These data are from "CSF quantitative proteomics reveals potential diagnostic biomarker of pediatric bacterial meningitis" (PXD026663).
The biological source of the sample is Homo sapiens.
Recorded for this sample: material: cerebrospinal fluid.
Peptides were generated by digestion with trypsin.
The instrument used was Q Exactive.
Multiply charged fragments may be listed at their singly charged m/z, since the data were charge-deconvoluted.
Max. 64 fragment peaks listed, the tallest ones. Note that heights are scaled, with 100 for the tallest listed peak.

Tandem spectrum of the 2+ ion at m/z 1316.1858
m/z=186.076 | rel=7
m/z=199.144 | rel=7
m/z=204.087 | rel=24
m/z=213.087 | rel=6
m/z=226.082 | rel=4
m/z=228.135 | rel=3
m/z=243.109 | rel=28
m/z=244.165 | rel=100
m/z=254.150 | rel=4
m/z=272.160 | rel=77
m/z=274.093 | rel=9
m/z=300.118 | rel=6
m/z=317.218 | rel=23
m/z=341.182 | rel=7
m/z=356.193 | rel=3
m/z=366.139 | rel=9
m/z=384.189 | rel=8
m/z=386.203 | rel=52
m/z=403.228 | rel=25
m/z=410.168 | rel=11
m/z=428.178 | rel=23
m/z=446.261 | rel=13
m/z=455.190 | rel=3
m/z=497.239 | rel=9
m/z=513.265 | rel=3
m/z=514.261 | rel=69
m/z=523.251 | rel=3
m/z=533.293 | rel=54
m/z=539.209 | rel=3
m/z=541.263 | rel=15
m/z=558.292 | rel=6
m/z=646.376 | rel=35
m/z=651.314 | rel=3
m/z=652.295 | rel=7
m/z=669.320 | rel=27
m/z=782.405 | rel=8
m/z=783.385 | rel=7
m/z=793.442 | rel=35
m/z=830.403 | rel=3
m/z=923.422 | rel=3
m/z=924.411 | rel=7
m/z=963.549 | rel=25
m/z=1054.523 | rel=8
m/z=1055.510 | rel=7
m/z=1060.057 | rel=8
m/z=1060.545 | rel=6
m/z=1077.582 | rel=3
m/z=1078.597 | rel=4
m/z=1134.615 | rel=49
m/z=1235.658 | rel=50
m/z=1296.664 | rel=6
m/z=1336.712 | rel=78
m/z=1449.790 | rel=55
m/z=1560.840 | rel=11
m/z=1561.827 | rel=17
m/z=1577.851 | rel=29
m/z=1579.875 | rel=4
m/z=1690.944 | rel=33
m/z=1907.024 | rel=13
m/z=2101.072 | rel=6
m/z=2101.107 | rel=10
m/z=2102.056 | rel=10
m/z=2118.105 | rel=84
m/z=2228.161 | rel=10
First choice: [Carbamidomethyl]-TLNQPDSQLQLTTGNGLFLSEGLK
Estimated probability: 70%
Assignments: a2 (244.165), y20 (2118.105), y13 (1336.712), b2 (272.160), b4 (514.261), y14 (1449.790), y5 (533.293), b3 (386.203), y12 (1235.658), y11 (1134.615), y7 (793.442), y6 (646.376), y16 (1690.944), y15 (1577.851), internal NQ (243.109), internal PDSQLQ (669.320), y9 (963.549), y3 (317.218), internal QPDS (428.178), internal PDSQL (541.263), y4 (446.261), y21-H2O (2228.161), b4-NH3 (497.239), b9 (1054.523), b8-NH3 (924.411), internal PD (213.087), internal PDS (300.118), y20-NH3 (2101.072), b2-H2O (254.150), internal LN (228.135), b8-H2O (923.422), internal NQPD (455.190), internal LNQ (356.193)